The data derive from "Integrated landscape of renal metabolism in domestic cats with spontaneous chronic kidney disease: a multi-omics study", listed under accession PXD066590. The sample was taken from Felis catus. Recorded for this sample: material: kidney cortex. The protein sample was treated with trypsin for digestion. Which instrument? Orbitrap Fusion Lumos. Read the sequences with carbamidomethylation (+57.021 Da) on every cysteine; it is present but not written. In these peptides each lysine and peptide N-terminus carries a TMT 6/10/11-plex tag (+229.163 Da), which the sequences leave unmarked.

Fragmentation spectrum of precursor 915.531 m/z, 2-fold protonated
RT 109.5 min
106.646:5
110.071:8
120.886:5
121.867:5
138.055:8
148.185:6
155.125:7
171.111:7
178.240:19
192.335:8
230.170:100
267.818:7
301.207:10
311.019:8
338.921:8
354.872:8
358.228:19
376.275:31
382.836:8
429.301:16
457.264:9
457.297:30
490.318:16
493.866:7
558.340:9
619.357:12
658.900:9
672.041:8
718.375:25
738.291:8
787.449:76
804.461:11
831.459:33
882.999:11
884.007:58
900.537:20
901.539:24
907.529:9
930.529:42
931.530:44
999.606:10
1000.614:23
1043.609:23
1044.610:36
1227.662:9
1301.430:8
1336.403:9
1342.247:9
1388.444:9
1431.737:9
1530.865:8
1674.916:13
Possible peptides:
- AGVTCIVLPAENK	99%
Modifications: only the fixed ones; Formula: C75[13C]8H142N18[15N]2O23S; Explained intensity: 56%; Protein's organism: Felis catus; Measured neutral mass: 1829.047 Da; Residues the ladder does not order: P9-A10
Fragment assignments:
m/z 230.170: intact tag
m/z 787.449: y5
m/z 931.530: b7 M+1
m/z 930.529: b7
m/z 831.459: b6
m/z 376.275: y1
m/z 457.297: b3
m/z 718.375: b5
m/z 1043.609: b8
m/z 900.537: y6
m/z 358.228: b2
m/z 490.318: y2
m/z 429.301: a3
m/z 619.357: y3
m/z 999.606: y7
m/z 301.207: b1
m/z 558.340: b4